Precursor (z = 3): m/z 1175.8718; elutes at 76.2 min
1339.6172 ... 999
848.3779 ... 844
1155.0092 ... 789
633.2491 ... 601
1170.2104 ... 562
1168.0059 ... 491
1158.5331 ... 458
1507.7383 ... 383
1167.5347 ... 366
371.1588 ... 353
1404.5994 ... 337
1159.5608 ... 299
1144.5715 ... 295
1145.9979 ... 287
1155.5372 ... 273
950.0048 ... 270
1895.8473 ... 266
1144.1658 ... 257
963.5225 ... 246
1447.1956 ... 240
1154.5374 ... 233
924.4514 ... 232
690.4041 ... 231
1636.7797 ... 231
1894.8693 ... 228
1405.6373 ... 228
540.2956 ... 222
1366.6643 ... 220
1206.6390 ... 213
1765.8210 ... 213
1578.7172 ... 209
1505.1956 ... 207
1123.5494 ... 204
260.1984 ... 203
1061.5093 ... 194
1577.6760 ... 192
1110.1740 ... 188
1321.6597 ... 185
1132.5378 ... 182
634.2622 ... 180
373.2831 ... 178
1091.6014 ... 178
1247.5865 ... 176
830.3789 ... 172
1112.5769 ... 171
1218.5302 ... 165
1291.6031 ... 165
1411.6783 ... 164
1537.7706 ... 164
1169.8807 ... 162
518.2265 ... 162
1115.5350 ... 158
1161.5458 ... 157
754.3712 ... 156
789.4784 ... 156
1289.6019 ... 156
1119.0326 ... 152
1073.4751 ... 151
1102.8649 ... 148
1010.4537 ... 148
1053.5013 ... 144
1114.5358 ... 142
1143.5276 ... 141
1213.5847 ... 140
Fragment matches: y2 +LK 260.1984 | y3 +L 373.2831 | y6 +TSE 690.4041 | y7 +V 789.4784 | y8 +C(pam) 963.5225 | y9 +K 1091.6014 | y10 +D 1206.6390 | y11 +D 1321.6597 | y13 +GE 1507.7383 | y13++ 754.3712 | y14 +E 1636.7797 | y15 +E 1765.8210 | y16 +E 1894.8693 | y18++ +QV 1061.5093 | y20++ +AD 1154.5374 | y21++ +W 1247.5865 | y23++ +PS 1339.6172 | y25++ +SK 1447.1956 | y30+++ 1143.5276 | b4 371.1588 | b5 +F 518.2265 | b6 +D 633.2491 | b8 +SK 848.3779 | b11 +PSW 1218.5302 | b12 +A 1289.6019 | b13 +D 1404.5994 | y20-NH3++ 1145.9979 | b8-H2O 830.3789 | parent-H2O+++ 1169.8807 | parent-NH3+++ 1170.2104
Sequences that fit:
- PTGDFDSKPSWADQVEEEGEDDKC(pam)VTSELLK (0.99)
Elemental formula: C150H229N37O59S
Monoisotopic mass: 3524.5777 Da
Mass error: +4.5 ppm
Explained intensity: 52%
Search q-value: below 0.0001
From protein: Eukaryotic translation initiation factor 3 subunit G (EIF3G, O75821)
Species: Homo sapiens
Observed mass: 3524.594 Da

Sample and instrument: The biological material was derived from Homo sapiens. Proteolysis was carried out with trypsin. Fragmentation was carried out by HCD, with Q Exactive HF as the instrument.